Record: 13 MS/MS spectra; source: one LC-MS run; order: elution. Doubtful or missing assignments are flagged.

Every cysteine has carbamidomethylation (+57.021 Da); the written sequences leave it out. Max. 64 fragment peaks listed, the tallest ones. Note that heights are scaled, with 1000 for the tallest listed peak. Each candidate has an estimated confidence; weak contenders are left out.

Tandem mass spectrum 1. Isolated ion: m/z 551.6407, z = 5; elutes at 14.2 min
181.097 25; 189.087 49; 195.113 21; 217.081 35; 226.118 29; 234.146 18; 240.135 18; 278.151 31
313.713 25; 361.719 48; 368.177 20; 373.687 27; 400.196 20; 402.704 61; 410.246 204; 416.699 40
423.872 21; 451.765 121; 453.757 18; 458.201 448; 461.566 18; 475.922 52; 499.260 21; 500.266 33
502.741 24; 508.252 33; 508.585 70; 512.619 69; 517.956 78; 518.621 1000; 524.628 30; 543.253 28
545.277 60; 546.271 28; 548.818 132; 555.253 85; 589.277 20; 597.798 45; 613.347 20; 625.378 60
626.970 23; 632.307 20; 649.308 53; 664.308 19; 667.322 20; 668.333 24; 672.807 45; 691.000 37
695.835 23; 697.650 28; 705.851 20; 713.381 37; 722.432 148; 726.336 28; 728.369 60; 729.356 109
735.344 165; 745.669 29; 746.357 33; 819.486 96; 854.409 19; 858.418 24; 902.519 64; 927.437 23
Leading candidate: DTDSTGSPDRDGM[Oxidation]QPSPHEPPYHSK
Est. probability: 0.90
Calculated monoisotopic mass: 2753.1624 Da
Mass error: +1.7 ppm
Bond coverage: 6 of 24
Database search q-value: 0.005
Measured neutral mass: 2753.167 Da
Peak labels: 234.146: y2, 728.369: y6, 546.271: y9++, 697.650: y18+++, 745.669: y20+++, 217.081: b2, 189.087: a2

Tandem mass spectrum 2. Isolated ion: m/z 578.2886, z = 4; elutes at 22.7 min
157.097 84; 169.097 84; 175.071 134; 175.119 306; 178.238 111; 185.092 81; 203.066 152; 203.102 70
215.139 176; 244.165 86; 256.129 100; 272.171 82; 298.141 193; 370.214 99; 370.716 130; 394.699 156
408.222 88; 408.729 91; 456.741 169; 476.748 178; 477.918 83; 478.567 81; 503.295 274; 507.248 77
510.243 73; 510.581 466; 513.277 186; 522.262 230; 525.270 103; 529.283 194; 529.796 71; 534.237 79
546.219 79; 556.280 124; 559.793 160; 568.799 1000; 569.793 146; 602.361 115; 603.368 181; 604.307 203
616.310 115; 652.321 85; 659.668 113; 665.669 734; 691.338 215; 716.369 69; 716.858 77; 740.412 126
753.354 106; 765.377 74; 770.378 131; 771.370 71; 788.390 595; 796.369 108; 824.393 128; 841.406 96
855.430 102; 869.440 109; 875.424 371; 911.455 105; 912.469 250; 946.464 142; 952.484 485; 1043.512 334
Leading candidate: DSLPSGPREEAKPASPSSVQDR
Est. probability: 0.90
Calculated monoisotopic mass: 2309.1248 Da
Mass error: +0.2 ppm
Bond coverage: 9 of 21
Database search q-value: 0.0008
Measured neutral mass: 2309.125 Da
Peak labels: 175.119: y1, 604.307: y5, 691.338: y6, 788.390: y7, 394.699: y7++, 875.424: y8, 946.464: y9, 1043.512: y10, 522.262: y10++, 665.669: y19+++, 203.066: b2, 770.378: y7-H2O, 771.370: y7-NH3, 298.141: b3-H2O, 175.071: a2, 256.129: int PAS

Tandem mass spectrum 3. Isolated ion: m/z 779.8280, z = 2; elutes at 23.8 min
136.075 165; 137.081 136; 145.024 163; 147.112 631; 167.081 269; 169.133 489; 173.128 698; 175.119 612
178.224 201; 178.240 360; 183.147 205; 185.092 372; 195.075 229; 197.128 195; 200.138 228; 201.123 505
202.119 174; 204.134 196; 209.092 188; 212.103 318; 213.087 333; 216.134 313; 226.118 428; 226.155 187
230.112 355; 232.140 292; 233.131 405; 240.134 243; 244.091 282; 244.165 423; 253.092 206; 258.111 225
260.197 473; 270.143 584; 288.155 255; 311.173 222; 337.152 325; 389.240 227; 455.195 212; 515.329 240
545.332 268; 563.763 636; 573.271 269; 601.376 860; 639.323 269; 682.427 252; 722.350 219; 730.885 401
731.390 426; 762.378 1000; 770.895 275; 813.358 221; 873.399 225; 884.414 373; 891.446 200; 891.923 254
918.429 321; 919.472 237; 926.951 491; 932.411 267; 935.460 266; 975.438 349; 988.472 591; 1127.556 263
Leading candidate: QTSSS[Phospho]PEGCGVEIK
Est. probability: 0.60
Other possibilities: QTSS[Phospho]SPEGCGVEIK [0.20]; QTS[Phospho]SSPEGCGVEIK [0.20]
The site of the modification is ambiguous.
Measured neutral mass: 1557.641 Da
Peak labels (top candidate): 147.112: y1, 260.197: y2, 389.240: y3, 545.332: y5, 762.378: y7, 988.472: y9, 230.112: b2, 873.399: y8-H2O, 212.103: b2-H2O, 213.087: b2-NH3, 202.119: a2

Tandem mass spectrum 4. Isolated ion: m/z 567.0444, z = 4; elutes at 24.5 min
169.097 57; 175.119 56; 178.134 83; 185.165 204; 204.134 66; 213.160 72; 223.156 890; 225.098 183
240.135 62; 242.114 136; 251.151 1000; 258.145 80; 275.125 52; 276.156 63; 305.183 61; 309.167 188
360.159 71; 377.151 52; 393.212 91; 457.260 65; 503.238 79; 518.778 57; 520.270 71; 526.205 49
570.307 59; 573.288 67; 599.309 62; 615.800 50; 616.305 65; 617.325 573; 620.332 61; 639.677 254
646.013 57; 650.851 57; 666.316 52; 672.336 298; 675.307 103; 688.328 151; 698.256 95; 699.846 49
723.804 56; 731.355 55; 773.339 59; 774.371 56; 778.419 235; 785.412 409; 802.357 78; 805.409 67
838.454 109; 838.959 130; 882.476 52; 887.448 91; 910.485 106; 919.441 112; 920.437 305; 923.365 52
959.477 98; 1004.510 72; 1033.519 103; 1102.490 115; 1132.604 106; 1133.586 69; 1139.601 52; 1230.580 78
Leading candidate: HLPGS[Phospho]PSIRTPEKPAPGSATGK
Est. probability: 0.30
Other possibilities: HLPGSPSIRT[Phospho]PEKPAPGSATGK [0.30]; HLPGSPS[Phospho]IRTPEKPAPGSATGK [0.25]
The site of the modification is ambiguous.
Measured neutral mass: 2264.148 Da
Peak labels (top candidate): 204.134: y2, 305.183: y3, 520.270: y6, 617.325: y7, 309.167: y7++, 785.412: y9, 393.212: y9++, 457.260: y10++, 1139.601: y12, 570.307: y12++, 959.477: y19++, 672.336: y20+++, 251.151: b2, 599.309: y7-H2O, 838.454: y17-H2O++, 838.959: y17-NH3++, 910.485: y19-H3PO4++, 223.156: a2, 169.097: int PA, 240.135: int EK-H2O, 242.114: int PGS, 258.145: int EK

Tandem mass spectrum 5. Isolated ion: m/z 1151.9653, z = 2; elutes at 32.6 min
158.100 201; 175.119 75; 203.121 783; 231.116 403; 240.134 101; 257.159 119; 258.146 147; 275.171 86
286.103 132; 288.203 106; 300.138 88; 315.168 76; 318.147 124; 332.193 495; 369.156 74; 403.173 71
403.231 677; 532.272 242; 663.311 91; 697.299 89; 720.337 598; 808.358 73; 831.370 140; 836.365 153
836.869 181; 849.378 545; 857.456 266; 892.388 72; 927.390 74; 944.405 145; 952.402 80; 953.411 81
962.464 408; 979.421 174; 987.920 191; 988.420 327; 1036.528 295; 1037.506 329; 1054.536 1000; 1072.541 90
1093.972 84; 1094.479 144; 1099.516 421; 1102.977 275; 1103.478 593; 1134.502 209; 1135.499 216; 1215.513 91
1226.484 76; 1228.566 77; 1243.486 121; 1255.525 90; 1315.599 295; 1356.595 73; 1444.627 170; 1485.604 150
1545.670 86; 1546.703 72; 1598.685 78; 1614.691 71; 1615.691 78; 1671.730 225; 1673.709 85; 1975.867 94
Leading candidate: MVSSEGS[Phospho]TESEHLEGMEAGQK
Est. probability: 0.80
Other possibilities: MVSSEGST[Phospho]ESEHLEGMEAGQK [0.10]; MVSS[Phospho]EGSTESEHLEGMEAGQK [0.05]
The site of the modification is ambiguous.
Measured neutral mass: 2301.916 Da
Peak labels (top candidate): 275.171: y2, 332.193: y3, 403.231: y4, 532.272: y5, 663.311: y6, 720.337: y7, 849.378: y8, 962.464: y9, 1099.516: y10, 1228.566: y11, 1315.599: y12, 1444.627: y13, 1545.670: y14, 231.116: b2, 318.147: b3, 257.159: y2-H2O, 258.146: y2-NH3, 315.168: y3-NH3, 831.370: y8-H2O, 1614.691: y15-H3PO4, 1671.730: y16-H3PO4, 836.365: y16-H3PO4++, 944.405: y18-H3PO4++, 987.920: y19-H3PO4++, 300.138: b3-H2O, 1243.486: b12-H3PO4, 1356.595: b13-H3PO4, 1485.604: b14-H3PO4, 203.121: a2, 1102.977: precursor-H3PO4++, 836.869: y16-H3PO4++ M+1, 988.420: y19-H3PO4++ M+1, 1103.478: precursor-H3PO4++ M+1, 1615.691: y15-H3PO4 M+1

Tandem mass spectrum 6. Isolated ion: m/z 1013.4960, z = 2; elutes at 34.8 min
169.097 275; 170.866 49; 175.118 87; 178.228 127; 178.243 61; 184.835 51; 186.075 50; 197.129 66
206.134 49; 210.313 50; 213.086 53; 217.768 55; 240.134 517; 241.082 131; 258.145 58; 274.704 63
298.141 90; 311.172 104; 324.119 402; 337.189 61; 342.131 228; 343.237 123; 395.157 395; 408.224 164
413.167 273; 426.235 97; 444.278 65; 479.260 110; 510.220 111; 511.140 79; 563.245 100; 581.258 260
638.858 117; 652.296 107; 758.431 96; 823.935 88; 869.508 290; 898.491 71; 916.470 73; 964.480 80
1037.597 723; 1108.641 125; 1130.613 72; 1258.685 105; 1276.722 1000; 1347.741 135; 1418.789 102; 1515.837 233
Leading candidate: [Acetyl]-S[Phospho]ETAPAAPAAPAPAEKTPVK
Est. probability: 0.75
Other possibilities: [Acetyl]-SET[Phospho]APAAPAAPAPAEKTPVK [0.20]
The site of the modification is ambiguous.
Measured neutral mass: 2024.977 Da
Peak labels (top candidate): 343.237: y3, 444.278: y4, 869.508: y8, 1037.597: y10, 1108.641: y11, 1276.722: y13, 638.858: y13++, 1347.741: y14, 1418.789: y15, 1515.837: y16, 758.431: y16++, 511.140: b4, 241.082: b2-H3PO4, 342.131: b3-H3PO4, 413.167: b4-H3PO4, 510.220: b5-H3PO4, 581.258: b6-H3PO4, 652.296: b7-H3PO4, 169.097: int AP, 197.129: int PV, 240.134: int APA, 258.145: int EK, 298.141: int PAE, 311.172: int APAA, 408.224: int PAAPA, 426.235: int PAEK, 479.260: int PAAPAA

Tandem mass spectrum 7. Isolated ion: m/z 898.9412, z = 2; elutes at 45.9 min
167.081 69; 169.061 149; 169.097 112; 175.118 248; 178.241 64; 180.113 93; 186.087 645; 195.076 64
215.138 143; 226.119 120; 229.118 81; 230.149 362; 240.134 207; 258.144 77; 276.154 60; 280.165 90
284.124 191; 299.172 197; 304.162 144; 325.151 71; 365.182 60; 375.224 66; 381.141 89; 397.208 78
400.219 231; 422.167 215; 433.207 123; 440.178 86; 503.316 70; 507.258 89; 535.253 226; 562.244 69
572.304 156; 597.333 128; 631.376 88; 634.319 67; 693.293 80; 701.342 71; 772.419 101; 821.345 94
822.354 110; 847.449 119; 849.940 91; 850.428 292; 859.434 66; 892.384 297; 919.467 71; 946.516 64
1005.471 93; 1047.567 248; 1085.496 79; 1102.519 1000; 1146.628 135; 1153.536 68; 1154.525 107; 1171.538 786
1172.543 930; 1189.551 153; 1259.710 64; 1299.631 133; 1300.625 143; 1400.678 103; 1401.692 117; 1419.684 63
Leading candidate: S[Phospho]SPADLVTVTDQKVEK
Est. probability: 0.60
Other possibilities: SS[Phospho]PADLVTVTDQKVEK [0.25]
The site of the modification is ambiguous.
Measured neutral mass: 1795.868 Da
Peak labels (top candidate): 276.154: y2, 375.224: y3, 503.316: y4, 631.376: y5, 847.449: y7, 946.516: y8, 1047.567: y9, 1146.628: y10, 1259.710: y11, 258.144: y2-H2O, 325.151: b4-H3PO4, 440.178: b5-H3PO4, 849.940: precursor-H3PO4++

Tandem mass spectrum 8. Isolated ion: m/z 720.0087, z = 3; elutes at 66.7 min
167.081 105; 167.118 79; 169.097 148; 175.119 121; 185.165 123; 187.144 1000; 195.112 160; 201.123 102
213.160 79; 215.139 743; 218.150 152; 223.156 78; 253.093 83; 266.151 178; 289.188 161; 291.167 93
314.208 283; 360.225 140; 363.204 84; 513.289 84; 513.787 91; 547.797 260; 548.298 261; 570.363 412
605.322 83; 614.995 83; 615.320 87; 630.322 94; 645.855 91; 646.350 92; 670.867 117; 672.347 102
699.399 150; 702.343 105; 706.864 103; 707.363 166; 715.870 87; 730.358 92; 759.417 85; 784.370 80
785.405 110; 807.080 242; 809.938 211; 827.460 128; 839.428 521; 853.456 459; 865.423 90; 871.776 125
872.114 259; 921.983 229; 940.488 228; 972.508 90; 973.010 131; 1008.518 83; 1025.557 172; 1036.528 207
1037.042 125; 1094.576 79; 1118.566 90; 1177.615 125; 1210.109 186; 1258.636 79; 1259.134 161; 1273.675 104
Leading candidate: TLVLSSS[Phospho]PTS[Phospho]PTQEPLAAAK
Est. probability: 0.70
Other possibilities: TLVLSS[Phospho]SPTS[Phospho]PTQEPLAAAK [0.10]; TLVLS[Phospho]SSPTS[Phospho]PTQEPLAAAK [0.10]
The site of the modification is ambiguous.
Measured neutral mass: 2157.004 Da
Peak labels (top candidate): 218.150: y2, 289.188: y3, 360.225: y4, 570.363: y6, 699.399: y7, 827.460: y8, 1025.557: y10, 513.289: y10++, 215.139: b2, 314.208: b3, 865.423: b8, 201.123: y2-NH3, 1094.576: y11-H3PO4, 547.797: y11-H3PO4++, 730.358: y14-H3PO4++, 187.144: a2, 513.787: y10++ M+1, 548.298: y11-H3PO4++ M+1

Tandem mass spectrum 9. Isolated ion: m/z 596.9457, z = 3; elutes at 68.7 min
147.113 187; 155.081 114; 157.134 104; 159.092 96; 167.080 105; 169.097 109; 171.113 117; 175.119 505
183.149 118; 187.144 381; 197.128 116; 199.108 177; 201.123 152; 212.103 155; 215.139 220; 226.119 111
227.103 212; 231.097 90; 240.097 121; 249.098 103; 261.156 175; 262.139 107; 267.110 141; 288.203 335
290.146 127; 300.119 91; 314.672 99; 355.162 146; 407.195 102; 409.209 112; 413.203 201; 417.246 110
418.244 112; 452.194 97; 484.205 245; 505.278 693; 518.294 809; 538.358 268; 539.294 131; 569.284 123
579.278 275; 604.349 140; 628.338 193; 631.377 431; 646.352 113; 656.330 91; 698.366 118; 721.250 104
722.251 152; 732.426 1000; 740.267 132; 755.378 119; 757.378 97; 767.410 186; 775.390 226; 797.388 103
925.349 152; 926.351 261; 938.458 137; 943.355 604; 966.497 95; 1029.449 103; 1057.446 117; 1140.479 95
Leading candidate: TES[Phospho]LPSAQQYVPFGGK
Est. probability: 0.60
Other possibilities: TESLPS[Phospho]AQQYVPFGGK [0.25]; T[Phospho]ESLPSAQQYVPFGGK [0.05]
The site of the modification is ambiguous.
Measured neutral mass: 1787.815 Da
Peak labels (top candidate): 147.113: y1, 261.156: y3, 505.278: y5, 604.349: y6, 767.410: y7, 231.097: b2, 300.119: b3-H3PO4, 413.203: b4-H3PO4
Apparently also in the isolation window: EANHDGDFGITLTELR, 3+, precursor 596.62. Ions: 175.119: y1, 288.203: y2, 417.246: y3, 518.294: y4, 631.377: y5, 732.426: y6, 943.355: b9

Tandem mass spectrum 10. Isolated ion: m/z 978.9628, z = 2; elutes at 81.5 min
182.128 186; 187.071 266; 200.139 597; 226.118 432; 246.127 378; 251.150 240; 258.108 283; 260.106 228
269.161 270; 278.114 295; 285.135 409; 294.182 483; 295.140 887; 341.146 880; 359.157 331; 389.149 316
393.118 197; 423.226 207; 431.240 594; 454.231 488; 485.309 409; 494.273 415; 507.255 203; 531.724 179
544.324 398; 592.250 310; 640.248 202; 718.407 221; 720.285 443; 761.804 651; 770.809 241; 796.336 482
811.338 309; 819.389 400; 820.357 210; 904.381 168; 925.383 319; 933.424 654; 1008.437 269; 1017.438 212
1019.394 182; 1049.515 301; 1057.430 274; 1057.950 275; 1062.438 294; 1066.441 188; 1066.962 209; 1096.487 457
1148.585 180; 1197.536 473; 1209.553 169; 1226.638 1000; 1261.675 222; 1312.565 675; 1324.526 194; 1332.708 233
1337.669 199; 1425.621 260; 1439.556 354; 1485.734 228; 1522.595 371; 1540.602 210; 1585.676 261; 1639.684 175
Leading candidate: CS[Phospho]PTVALVEFSSNPQLK
Est. probability: 0.45
Other possibilities: CSPT[Phospho]VALVEFSSNPQLK [0.45]
The site of the modification is ambiguous.
Measured neutral mass: 1955.911 Da
Peak labels (top candidate): 485.309: y4, 1049.515: y9, 1148.585: y10, 1261.675: y11, 1332.708: y12
Apparently also in the isolation window: DAATIMQPYFTSNGLVTK, 2+, precursor 978.99. Ions: 187.071: b2, 258.108: b3, 359.157: b4, 718.407: y7, 1226.638: y11, 1485.734: y13

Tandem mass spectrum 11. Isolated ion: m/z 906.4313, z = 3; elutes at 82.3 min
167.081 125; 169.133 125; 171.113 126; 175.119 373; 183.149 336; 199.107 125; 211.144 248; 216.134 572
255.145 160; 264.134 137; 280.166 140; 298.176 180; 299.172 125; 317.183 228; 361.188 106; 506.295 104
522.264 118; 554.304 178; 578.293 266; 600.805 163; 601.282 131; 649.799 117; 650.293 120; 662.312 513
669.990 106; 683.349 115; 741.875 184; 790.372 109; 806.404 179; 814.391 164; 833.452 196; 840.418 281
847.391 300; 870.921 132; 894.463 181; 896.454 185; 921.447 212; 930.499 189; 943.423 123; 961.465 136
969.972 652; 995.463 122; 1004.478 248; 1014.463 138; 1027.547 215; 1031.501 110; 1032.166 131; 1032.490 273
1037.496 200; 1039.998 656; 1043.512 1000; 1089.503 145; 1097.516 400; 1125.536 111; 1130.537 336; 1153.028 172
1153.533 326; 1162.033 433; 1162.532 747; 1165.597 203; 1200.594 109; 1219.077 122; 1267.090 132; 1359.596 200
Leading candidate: IPIVAQNSEEES[Phospho]PLSPVGQPMGMAR
Est. probability: 0.60
Other possibilities: IPIVAQNS[Phospho]EEESPLSPVGQPMGMAR [0.25]
The site of the modification is ambiguous.
Measured neutral mass: 2716.272 Da
Peak labels (top candidate): 175.119: y1, 662.312: y6, 790.372: y7, 847.391: y8, 1043.512: y10, 522.264: y10++, 1130.537: y11, 211.144: b2, 1359.596: b12-H2O, 183.149: a2, 280.166: int PLS-H2O, 298.176: int PLS, 299.172: int VAQ

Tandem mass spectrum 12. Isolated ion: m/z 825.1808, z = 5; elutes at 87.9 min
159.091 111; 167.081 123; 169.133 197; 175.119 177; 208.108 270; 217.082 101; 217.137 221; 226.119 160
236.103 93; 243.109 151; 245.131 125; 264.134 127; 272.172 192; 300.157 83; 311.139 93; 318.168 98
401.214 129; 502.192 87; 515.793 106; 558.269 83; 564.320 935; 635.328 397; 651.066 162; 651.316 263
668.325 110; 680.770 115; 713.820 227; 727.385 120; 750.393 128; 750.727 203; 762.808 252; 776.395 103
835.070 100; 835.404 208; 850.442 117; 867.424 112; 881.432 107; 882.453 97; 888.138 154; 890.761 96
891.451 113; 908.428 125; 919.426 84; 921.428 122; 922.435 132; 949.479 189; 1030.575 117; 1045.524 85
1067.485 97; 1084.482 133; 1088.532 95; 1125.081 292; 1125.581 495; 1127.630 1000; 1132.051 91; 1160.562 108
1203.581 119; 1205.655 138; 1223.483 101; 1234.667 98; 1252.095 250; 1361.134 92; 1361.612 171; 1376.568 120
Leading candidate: IMNQASEFYLASS[Phospho]PPSGSFMDDSAMHIPPGLKPHPER
Est. probability: 0.65
Other possibilities: IMNQASEFYLAS[Phospho]SPPSGSFMDDSAMHIPPGLKPHPER [0.20]
The site of the modification is ambiguous.
Measured neutral mass: 4120.868 Da
Peak labels (top candidate): 175.119: y1, 401.214: y3, 635.328: y5, 318.168: y5++, 1030.575: y9, 515.793: y9++, 1127.630: y10, 564.320: y10++, 891.451: y16++, 1203.581: y22++, 1252.095: y23++, 835.070: y23+++, 867.424: y24+++, 245.131: b2, 558.269: b5, 921.428: b8, 1084.482: b9, 882.453: y16-H2O++, 217.137: a2, 835.404: y23+++ M+1, 922.435: b8 M+1

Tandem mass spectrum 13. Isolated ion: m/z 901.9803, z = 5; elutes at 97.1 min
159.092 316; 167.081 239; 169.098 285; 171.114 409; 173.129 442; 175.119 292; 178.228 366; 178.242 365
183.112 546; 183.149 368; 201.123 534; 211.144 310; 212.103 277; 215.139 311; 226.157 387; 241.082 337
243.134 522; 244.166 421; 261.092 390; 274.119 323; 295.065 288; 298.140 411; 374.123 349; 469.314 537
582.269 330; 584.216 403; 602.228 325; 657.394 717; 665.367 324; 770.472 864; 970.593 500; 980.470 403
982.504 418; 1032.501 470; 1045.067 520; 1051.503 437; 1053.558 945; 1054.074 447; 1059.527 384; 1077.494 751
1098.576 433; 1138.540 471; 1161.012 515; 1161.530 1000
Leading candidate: EVEEDLDELYDSLEMYNPS[Phospho]DS[Phospho]GPEMEETESILSTPKPK
Est. probability: 0.25
Other possibilities: EVEEDLDELY[Phospho]DSLEMY[Phospho]NPSDSGPEMEETESILSTPKPK [0.05]; EVEEDLDELYDS[Phospho]LEMYNPS[Phospho]DSGPEMEETESILSTPKPK [0.05]; EVEEDLDELYDS[Phospho]LEMY[Phospho]NPSDSGPEMEETESILSTPKPK [0.05]
The site of the modification is ambiguous.
Measured neutral mass: 4504.865 Da
Peak labels (top candidate): 244.166: y2, 469.314: y4, 657.394: y6, 770.472: y7, 970.593: y9, 665.367: y12++, 602.228: b5, 226.157: y2-H2O, 1161.012: y21-H3PO4++, 584.216: b5-H2O, 201.123: a2

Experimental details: The sample under study is from Mus musculus. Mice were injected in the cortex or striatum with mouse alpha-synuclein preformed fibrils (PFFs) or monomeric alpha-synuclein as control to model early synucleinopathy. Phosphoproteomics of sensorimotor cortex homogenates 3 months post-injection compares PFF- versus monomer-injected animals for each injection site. Recorded for this sample: strain: C57; material: sensorimotor cortex homogenate; treatment: alpha-synuclein preformed fibrils; time: 3 months post-injection; extract: phosphopeptide enrichment (PolyMAC). Protease for the digest: trypsin. Instrument: Orbitrap Fusion Lumos; fragmentation: HCD.